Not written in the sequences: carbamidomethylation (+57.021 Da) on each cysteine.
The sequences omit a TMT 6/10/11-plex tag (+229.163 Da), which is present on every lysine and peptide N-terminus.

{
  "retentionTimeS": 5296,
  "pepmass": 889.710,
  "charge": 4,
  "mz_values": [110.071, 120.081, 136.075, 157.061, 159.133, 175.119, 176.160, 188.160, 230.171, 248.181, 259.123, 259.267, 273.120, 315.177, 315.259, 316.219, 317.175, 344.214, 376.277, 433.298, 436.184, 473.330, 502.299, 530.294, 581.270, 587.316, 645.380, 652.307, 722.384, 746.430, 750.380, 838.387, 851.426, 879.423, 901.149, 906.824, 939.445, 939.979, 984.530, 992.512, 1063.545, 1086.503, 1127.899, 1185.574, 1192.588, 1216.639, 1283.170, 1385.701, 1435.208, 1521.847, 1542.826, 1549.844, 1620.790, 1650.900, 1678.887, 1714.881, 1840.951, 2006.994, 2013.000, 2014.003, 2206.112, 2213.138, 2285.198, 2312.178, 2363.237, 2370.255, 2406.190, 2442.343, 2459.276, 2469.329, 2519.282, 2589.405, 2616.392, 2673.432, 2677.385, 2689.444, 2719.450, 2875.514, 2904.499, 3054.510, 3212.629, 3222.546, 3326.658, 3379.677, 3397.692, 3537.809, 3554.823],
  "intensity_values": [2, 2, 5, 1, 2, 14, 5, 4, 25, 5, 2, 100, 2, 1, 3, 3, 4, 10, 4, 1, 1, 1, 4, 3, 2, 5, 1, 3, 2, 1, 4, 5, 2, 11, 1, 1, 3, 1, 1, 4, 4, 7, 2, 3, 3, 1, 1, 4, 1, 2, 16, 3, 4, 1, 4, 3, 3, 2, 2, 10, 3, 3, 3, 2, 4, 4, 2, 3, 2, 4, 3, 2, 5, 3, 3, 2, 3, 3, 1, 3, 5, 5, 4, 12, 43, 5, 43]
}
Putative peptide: NWGYELAEKEYGDKVFTWAQYDR (near certain)
PTMs: only the fixed ones; Elemental formula: C157[13C]12H242N35[15N]3O46; Theoretical neutral mass: 3554.8079 Da; Share of listed intensity explained: 34%; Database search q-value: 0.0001; Protein match: Isocitrate dehydrogenase [NADP] (icd, P39126); Taxon: Bacillus subtilis
Peak annotations:
120.081	F immonium
136.075	Y immonium
175.119	y1
230.171	tag ion
273.120	y2-17
316.219	a1
344.214	b1
436.184	y3-17
502.299	a2
530.294	b2
581.270	y4
587.316	b3
652.307	y5
722.384	a4
750.380	b4
838.387	y6
851.426	a5
879.423	b5
906.824	b17^3
992.512	b6
1063.545	b7
1086.503	y8
1127.899	b22^3
1185.574	y9
1192.588	b8
1521.847	a9
1542.826	y10
1549.844	b9
1650.900	a10
1678.887	b10
1714.881	y12
2006.994	y14
2014.003	b13
3212.629	y22

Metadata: Species of origin: Bacillus subtilis PY79. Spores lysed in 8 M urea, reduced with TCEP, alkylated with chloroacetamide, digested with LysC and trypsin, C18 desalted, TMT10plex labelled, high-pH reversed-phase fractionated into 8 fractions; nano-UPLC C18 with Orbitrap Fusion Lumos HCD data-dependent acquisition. Recorded for this sample: strain: PY79; material: mature spores; extract: high pH reversed-phase peptide fraction; fraction: 5. The enzyme used for digestion was trypsin.